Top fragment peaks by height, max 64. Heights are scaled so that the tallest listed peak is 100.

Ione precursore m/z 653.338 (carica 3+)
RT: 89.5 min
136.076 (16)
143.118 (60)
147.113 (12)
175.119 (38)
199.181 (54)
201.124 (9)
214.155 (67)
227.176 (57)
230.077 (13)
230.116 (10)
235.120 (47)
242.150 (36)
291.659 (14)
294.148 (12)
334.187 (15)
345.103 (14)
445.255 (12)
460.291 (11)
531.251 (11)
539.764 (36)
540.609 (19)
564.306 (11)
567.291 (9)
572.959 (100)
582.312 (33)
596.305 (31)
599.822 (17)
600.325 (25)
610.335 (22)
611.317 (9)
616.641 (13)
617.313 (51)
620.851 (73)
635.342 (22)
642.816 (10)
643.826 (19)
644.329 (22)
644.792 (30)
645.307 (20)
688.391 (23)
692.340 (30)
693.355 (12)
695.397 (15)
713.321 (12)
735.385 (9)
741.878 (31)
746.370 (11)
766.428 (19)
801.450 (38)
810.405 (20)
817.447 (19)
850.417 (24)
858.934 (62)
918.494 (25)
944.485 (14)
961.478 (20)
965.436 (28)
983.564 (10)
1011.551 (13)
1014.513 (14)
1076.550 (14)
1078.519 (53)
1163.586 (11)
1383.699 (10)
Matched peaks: 175.119 (y1); 445.255 (y4); 582.312 (y5); 291.659 (y5²⁺); 695.397 (y6); 766.428 (y7); 642.816 (y11²⁺); 1383.699 (y12); 692.340 (y12²⁺); 741.878 (y13²⁺); 810.405 (y14²⁺); 540.609 (y14³⁺); 858.934 (y15²⁺); 572.959 (y15³⁺); 242.150 (b2); 850.417 (y15-NH3²⁺); 143.118 (a1); 214.155 (a2); 334.187 (int(PHV))
First choice: [+57.0215]-LAPHVVEC[+57.0215]TQAIHQAAR
Confidence in the match: likely

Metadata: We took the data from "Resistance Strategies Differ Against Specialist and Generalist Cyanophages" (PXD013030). Sample conditions: organism: Synechococcus; treatment: cyanophage infection. Peptides were produced with trypsin as the protease. The peptide ions were fragmented by HCD; the mass spectrometer was Q Exactive.